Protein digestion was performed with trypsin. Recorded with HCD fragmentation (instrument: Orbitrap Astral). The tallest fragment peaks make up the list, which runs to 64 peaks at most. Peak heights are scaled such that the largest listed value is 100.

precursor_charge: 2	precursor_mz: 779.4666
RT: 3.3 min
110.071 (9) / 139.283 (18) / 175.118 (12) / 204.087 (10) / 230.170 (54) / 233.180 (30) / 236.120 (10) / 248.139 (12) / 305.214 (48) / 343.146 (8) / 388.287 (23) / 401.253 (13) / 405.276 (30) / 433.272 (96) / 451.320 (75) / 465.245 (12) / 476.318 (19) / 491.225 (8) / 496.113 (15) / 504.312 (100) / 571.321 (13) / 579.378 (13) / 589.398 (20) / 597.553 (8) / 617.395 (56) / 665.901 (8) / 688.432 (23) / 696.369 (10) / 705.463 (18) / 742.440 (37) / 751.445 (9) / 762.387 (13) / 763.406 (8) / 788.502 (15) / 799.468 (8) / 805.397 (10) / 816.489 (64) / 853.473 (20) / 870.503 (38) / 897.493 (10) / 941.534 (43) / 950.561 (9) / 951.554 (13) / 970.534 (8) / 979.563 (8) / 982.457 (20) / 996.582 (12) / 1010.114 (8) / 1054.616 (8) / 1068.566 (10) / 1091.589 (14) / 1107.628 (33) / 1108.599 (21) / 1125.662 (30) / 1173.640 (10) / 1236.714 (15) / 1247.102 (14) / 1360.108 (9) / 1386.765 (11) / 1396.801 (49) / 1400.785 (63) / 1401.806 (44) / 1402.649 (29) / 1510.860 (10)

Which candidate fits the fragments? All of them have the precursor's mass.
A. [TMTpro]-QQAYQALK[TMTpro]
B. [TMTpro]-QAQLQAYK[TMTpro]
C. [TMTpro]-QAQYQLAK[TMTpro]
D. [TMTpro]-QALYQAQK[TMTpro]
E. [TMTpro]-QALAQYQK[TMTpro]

The answer is E. The number of matched b and y ions is 4 for A, 6 for B, 6 for C, 10 for D and 14 for E.

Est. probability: 0.99
Interpreted peaks: b2 at 504.312; b1 at 433.272; y1 at 451.320; b5 at 816.489; b3 at 617.395; intact tag at 305.214; y5 at 941.534; y4 at 870.503; y3 at 742.440; b7 at 1107.628; a1 at 405.276; y7 at 1125.662; b4 at 688.432; y4-NH3 at 853.473; a3 at 589.398; a2 at 476.318; a6 at 951.554; y2 at 579.378; b6 at 979.563; y6 at 1054.616; internal-AQYQ at 491.225; b5-NH3 at 799.468